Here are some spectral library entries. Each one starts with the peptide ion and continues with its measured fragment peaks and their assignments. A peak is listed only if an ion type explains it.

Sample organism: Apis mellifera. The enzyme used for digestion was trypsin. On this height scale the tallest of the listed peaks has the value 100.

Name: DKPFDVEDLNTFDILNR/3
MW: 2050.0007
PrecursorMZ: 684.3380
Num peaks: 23
72.081 9 immonium V
84.080 9 immonium K-NH3
86.097 100 immonium L/I
120.081 10 immonium F
175.116 18 y(1)
217.129 6 internal PF-CO
226.116 14 b(2)-H2O
244.129 11 b(2)
245.128 9 internal PF
272.140 14 y(2)-NH3
289.162 8 y(2)
342.203 5 internal DIL
360.151 42 internal PFD
385.225 7 y(3)-NH3
498.306 5 y(4)-NH3
515.324 21 y(4)
613.318 6 y(5)-NH3
630.357 34 y(5)
702.342 14 b(6)
777.425 20 y(6)
878.475 18 y(7)
975.500 11 y(8)-NH3
992.494 8 y(8)
Reliability: 99%

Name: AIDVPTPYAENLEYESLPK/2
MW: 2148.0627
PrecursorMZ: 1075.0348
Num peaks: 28
72.083 7 immonium V
86.098 15 immonium L/I
87.056 3 immonium N
136.074 6 immonium Y
147.108 6 y(1)
157.135 24 a(2)
171.113 7 internal PT-CO
181.098 5 internal PT-H2O
185.130 11 b(2)
199.109 5 internal PT
244.171 19 y(2)
300.155 100 b(3)
312.158 5 internal DVP
357.253 10 y(3)
371.232 15 a(4)
399.225 17 b(4)
459.221 4 internal PTPY
573.321 3 y(5)
776.868 25 y(13)++
777.379 5 y(13)++ iso1
867.407 7 y(15)-NH3++
875.925 20 y(15)++
925.477 4 y(16)++
1221.569 6 y(10)
1292.642 5 y(11)
1552.755 14 y(13)
1750.870 15 y(15)
1751.851 11 y(15) iso1
Reliability: 99%

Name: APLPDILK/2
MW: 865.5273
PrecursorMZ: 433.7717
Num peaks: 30
70.066 100 immonium P
84.081 12 immonium K-NH3
129.105 11 y(1)-H2O
130.087 13 y(1)-NH3
141.102 44 a(2)
147.112 15 y(1)
169.097 28 b(2)
183.151 50 internal PL-CO
185.095 13 internal PD-CO
199.179 3 internal IL-CO
201.122 3 internal DI-CO
211.146 16 internal PL
213.089 79 internal PD
227.172 2 internal IL
229.119 2 internal DI
242.186 3 y(2)-H2O
260.197 14 y(2)
282.181 3 b(3)
326.171 52 internal LPD
349.726 2 y(6)++
373.282 16 y(3)
423.226 3 internal PLPD
439.260 12 internal LPDI
488.308 6 y(4)
536.307 3 internal PLPDI
567.351 2 y(5)-H2O
585.363 67 y(5)
649.393 2 internal PLPDIL
698.444 18 y(6)
795.496 4 y(7)
Reliability: 99%

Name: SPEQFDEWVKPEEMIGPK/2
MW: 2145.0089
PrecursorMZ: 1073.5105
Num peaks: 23
70.066 38 immonium P
86.099 29 immonium L/I
101.105 31 immonium K
185.091 23 b(2)
244.160 60 y(2)
301.184 54 y(3)
314.131 42 b(3)
355.165 36 internal PEQ
442.192 36 b(4)
502.225 33 internal PEQF
617.257 50 internal PEQFD
674.354 55 y(6)
721.866 27 y(12)++
746.290 18 internal PEQFDE
844.404 20 y(14)-NH3++
900.434 100 y(8)
901.451 31 y(8) iso1
907.940 38 y(15)-H2O++
1001.391 19 b(8)-H2O
1028.539 65 y(9)
1029.988 18 y(17)++
1064.495 23 parent-H2O++
1127.594 39 y(10)
Reliability: 99%

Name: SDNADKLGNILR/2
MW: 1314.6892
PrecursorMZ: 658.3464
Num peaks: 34
84.081 13 immonium K-NH3
86.096 9 immonium L/I
87.055 77 immonium N
158.092 18 y(1)-NH3
172.067 8 internal GN
203.065 19 b(2)
244.124 9 internal DK
285.152 8 internal LGN
288.199 13 y(2)
301.113 10 internal DNA
307.134 5 b(6)-H2O++
317.110 39 b(3)
360.152 12 a(4)
371.109 6 b(4)-NH3
388.141 14 b(4)
407.263 11 y(7)++
464.773 7 y(8)++
486.141 13 b(5)-NH3
500.283 11 y(9)++
503.169 8 b(5)
515.323 7 y(4)
548.799 6 y(10)-NH3++
557.319 52 y(10)++
572.347 90 y(5)
614.838 10 y(11)++
649.354 11 parent-H2O++
649.832 11 parent-NH3++
685.429 100 y(6)
744.344 12 b(7)
813.529 32 y(7)
915.417 6 b(9)
928.552 42 y(8)
999.579 8 y(9)
1113.642 7 y(10)
Reliability: 99%

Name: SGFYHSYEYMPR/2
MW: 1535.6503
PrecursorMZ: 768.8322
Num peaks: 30
70.065 44 immonium P
84.045 16 immonium E-H2O
110.071 100 immonium H
120.080 69 immonium F
136.077 69 immonium Y
145.061 11 b(2)
175.120 9 y(1)
223.107 9 internal SY-CO
225.098 27 internal HS
251.100 9 internal SY
255.146 15 y(2)-NH3
272.169 18 y(2)
301.125 22 internal YH
532.736 39 y(8)-H2O++
533.227 11 y(8)-NH3++
541.737 54 y(8)++
566.283 11 y(4)
574.232 8 b(5)-H2O
592.245 27 b(5)
614.262 9 y(9)-H2O++
623.265 12 y(9)++
679.281 8 b(6)
695.303 11 y(5)
759.826 9 parent-H2O++
858.381 29 y(6)
945.414 91 y(7)
1064.462 9 y(8)-H2O
1082.476 57 y(8)
1245.536 12 y(9)
1247.479 7 b(10)-H2O
Reliability: 99%